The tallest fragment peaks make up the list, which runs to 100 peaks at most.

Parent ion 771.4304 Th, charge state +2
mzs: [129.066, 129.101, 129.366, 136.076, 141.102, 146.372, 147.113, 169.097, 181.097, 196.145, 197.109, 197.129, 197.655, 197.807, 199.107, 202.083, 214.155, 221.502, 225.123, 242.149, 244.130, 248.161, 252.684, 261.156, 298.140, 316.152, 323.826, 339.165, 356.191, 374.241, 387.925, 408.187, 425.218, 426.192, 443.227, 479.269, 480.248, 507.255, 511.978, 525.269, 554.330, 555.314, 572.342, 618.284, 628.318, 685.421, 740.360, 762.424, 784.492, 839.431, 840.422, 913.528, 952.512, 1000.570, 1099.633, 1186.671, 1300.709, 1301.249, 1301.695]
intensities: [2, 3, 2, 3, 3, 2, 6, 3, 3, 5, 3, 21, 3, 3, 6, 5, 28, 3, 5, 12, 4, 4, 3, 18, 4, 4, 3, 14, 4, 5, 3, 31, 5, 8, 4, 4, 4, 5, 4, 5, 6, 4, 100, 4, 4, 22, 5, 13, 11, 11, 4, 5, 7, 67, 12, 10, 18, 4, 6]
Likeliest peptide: QLNSVSEVLPTLNK
Match confidence: 0.99
Elemental formula: C67H116N18O23
Monoisotopic mass: 1540.8461 Da
Error: +0.1 ppm
Cleavages seen: 11 of 13
Source protein: Uncharacterized protein LOC113497858 (LOC113497858, A0A7E5VZ84)
Protein positions: 546-559
Species: Trichoplusia ni
Precursor neutral mass: 1540.846 Da
Residues the ladder does not order: Q1-L2, P10-T11
Fragment assignments: y1-H2O at 129.101, y1 at 147.113, internal-PT-H2O at 181.097, internal-PT at 199.107, internal-NS at 202.083, a2 at 214.155, b2-NH3 at 225.123, b2 at 242.149, y2-NH3 at 244.130, y2 at 261.156, internal-VSE-H2O at 298.140, internal-VSE at 316.152, b3-NH3 at 339.165, b3 at 356.191, y3 at 374.241, b4-H2O at 425.218, b4-NH3 at 426.192, b4 at 443.227, b5-NH3 at 525.269, y5-H2O at 554.330, y5-NH3 at 555.314, y5 at 572.342, y6 at 685.421, b7-H2O at 740.360, prec-H2O^2 at 762.424, y7 at 784.492, b8-H2O at 839.431, b8-NH3 at 840.422, y8 at 913.528, b9-H2O at 952.512, y9 at 1000.570, y10 at 1099.633, y11 at 1186.671, y12 at 1300.709

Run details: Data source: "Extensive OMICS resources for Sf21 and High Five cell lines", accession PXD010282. Organisms in this study: Spodoptera frugiperda and Trichoplusia ni. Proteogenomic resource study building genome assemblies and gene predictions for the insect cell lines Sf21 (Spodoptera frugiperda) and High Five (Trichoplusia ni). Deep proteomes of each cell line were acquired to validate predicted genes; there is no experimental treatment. The sample: strain: High Five; material: cells; extract: tryptic peptides, high pH reversed-phase prefractionated; method: MaxQuant Andromeda peak list, HCD FTMS. Proteins were digested with trypsin. Where isotope peaks gave a fragment's charge, it was converted to its singly charged m/z.